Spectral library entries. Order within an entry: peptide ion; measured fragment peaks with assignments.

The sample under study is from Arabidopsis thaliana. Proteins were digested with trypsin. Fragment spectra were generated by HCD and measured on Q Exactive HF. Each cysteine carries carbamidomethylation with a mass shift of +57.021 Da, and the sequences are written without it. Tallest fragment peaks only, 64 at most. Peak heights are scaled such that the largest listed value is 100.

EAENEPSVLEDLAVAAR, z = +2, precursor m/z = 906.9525
1483.779 3.30 (y14)
1369.726 6.67 (y13)
1241.029 1.80
1240.689 100.00 (y12)
1222.679 1.65 (y12-H2O)
1153.528 1.42
1143.641 9.36 (y11)
1056.596 4.61 (y10)
957.535 26.39 (y9)
856.367 1.67 (b8)
845.446 1.14
844.456 15.10 (y8)
757.306 1.14 (b7)
715.412 8.36 (y7)
641.315 1.24 (int. PSVLED)
620.849 12.00 (y12++)
600.382 6.85 (y6)
573.216 17.88 (b5)
556.197 6.43
555.204 20.36 (b5-H2O)
545.220 3.35 (a5)
538.179 1.56
537.190 1.17
528.194 1.74
526.278 1.24
487.298 7.27 (y5)
445.259 1.17
444.249 2.80
444.172 8.26 (b4)
427.145 4.47 (b4-NH3)
426.161 6.74 (b4-H2O)
416.260 7.21 (y4)
408.152 1.27
399.150 1.77
381.141 1.72
373.135 8.59 (int. ENE)
363.132 1.35
356.109 3.83
355.125 5.22 (int. ENE-H2O)
338.097 4.28
330.129 5.08 (b3)
329.217 1.58
317.194 14.40 (y3)
315.129 1.39 (int. AEN)
312.119 6.99 (b3-H2O)
302.089 8.34
284.160 1.48 (int. PSV)
284.124 1.99
272.176 1.37
266.150 1.77 (int. PSV-H2O)
258.145 5.55
246.155 4.57 (y2)
244.093 19.57 (int. EN)
240.134 5.86
226.083 8.01 (int. EN-H2O)
216.097 4.35 (int. EN-CO)
201.086 4.97 (b2)
183.076 7.09 (b2-H2O)
175.119 5.92 (y1)
173.093 1.27 (a2)
155.082 1.72
137.848 4.34
136.076 2.02
102.055 3.95 (a1)
Confidence in the match: 99%

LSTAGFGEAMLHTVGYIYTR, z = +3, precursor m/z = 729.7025
2155.514 8.47
1110.565 30.79
1109.581 53.66 (y9)
1037.512 15.56 (y19++)
993.977 30.20 (y18++)
973.492 14.01
972.510 59.77 (y8)
958.495 10.35
943.460 33.62 (y17++)
907.949 100.00 (y16++)
879.923 12.89
879.437 29.10 (y15++)
871.461 16.05 (y7)
849.924 29.79
805.899 39.26 (y14++)
796.906 10.36 (y14-H2O++)
772.394 42.68 (y6)
768.468 8.78
712.872 10.00 (y12++)
677.846 9.30
669.353 11.86
656.984 14.21
555.278 9.45
487.250 55.57
439.229 12.30 (y3)
427.228 8.74 (y7-H2O++)
355.200 8.11 (b4-H2O)
302.169 8.15 (b3)
302.080 61.13
284.160 59.77 (b3-H2O)
267.553 7.33
266.148 17.54
261.157 12.46
223.108 8.82
212.102 12.65
203.004 7.54
201.123 35.94 (b2)
183.528 9.23
183.113 11.54 (b2-H2O)
175.119 12.55 (y1)
173.128 47.41 (a2)
173.092 16.03 (int. TA)
159.979 8.06
155.117 10.97
147.113 10.03
146.658 8.13
145.097 30.59 (int. TA-CO)
136.076 12.57 (imm Y)
129.102 16.41
125.108 8.81
120.081 42.77 (imm F)
110.071 37.33 (imm H)
107.819 6.68
103.493 7.67
102.055 9.28 (imm E)
Confidence in the match: 99%

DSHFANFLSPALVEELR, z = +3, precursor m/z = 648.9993
1013.547 10.42 (y9)
926.529 62.26 (y8)
829.482 11.58 (y7)
819.343 42.50 (b7)
758.452 27.47 (y6)
754.247 10.44
751.464 11.96
672.278 15.45 (b6)
645.356 33.01 (y5)
546.281 16.20 (y4)
539.307 10.63
466.212 8.25
464.267 12.92
450.202 16.36
402.898 9.18
337.113 36.18
316.261 7.80
302.085 90.28
282.178 11.26
269.500 9.60
266.075 8.78
260.197 15.56
233.165 31.76
232.480 7.95
201.124 15.61 (int. LS)
200.139 13.81
183.112 16.20 (int. LS-H2O)
175.118 12.40 (y1)
169.097 33.47 (int. PA)
147.113 9.66
136.076 17.14
131.247 7.35
130.065 7.60
129.102 12.65
120.856 7.56
120.081 100.00 (imm F)
110.072 16.52 (imm H)
102.056 12.48 (imm E)
Confidence in the match: 99%

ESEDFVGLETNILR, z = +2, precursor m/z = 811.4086
1277.682 3.59
1276.699 8.48 (y11)
1230.637 4.05
1229.629 4.00
1161.667 7.63 (y10)
1116.554 5.88
1115.554 3.82
1014.595 34.67 (y9)
968.474 4.02
915.526 100.00 (y8)
858.507 9.89 (y7)
855.395 3.93
745.422 21.19 (y6)
739.358 3.25
707.291 2.91 (b6)
689.285 5.04 (b6-H2O)
687.406 4.93
669.327 3.29
616.379 11.72 (y5)
608.219 7.57 (b5)
590.210 11.52 (b5-H2O)
580.226 7.73 (a5)
563.207 3.15
562.215 7.07
554.302 3.27
515.334 4.59 (y4)
515.201 3.35
479.177 4.29 (int. SEDF)
461.156 11.03 (b4)
443.141 30.42 (b4-H2O)
442.275 3.39
425.128 3.85
397.209 2.98
392.150 5.69 (int. EDF)
391.198 5.15
373.282 3.88
363.203 7.51
332.108 6.27 (int. SED)
328.114 8.56 (b3-H2O)
310.104 3.19
292.129 14.16
288.202 7.17 (y2)
263.102 5.39 (int. DF)
260.197 9.18
245.076 8.17 (int. ED)
235.108 10.44 (int. DF-CO)
229.119 5.77
219.150 3.34
219.113 3.78
217.082 6.51 (b2)
208.635 11.83
207.112 7.35
201.123 5.28
199.071 7.64 (b2-H2O)
189.087 3.40 (a2)
175.119 8.91 (y1)
147.113 19.06
136.076 8.24
130.087 7.80
130.065 4.57
129.103 11.47
120.081 16.94 (imm F)
102.056 7.26 (a1)
101.721 4.09
Confidence in the match: 99%

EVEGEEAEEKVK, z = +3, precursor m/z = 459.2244
939.976 4.36
832.435 10.01 (y7)
703.400 26.22 (y6)
632.365 6.15 (y5)
574.276 7.25 (y10++)
565.273 28.08 (y10-H2O++)
509.757 33.18 (y9++)
503.322 9.17 (y4)
481.245 4.52 (y8++)
472.237 4.62 (y8-H2O++)
416.727 5.30 (y7++)
408.629 3.93
407.716 8.65 (y7-H2O++)
387.777 5.18
352.202 4.92 (y6++)
302.096 18.85
298.102 4.49
267.988 30.79
255.937 4.18
244.120 4.49
241.084 6.18
238.535 4.93
233.964 28.05
229.117 4.96 (b2)
211.107 17.04 (b2-H2O)
209.597 38.70
201.123 29.47 (a2)
192.962 4.71
191.954 5.98
187.071 20.65 (int. EG)
183.113 100.00
176.970 5.79
169.062 5.54 (int. EG-H2O)
159.077 6.01 (int. EG-CO)
147.113 6.95 (y1)
130.087 9.34 (y1-NH3)
130.050 4.89
129.102 8.40 (y1-H2O)
113.069 3.83
110.072 6.32
105.080 3.86
102.055 38.94 (a1)
Confidence in the match: 99%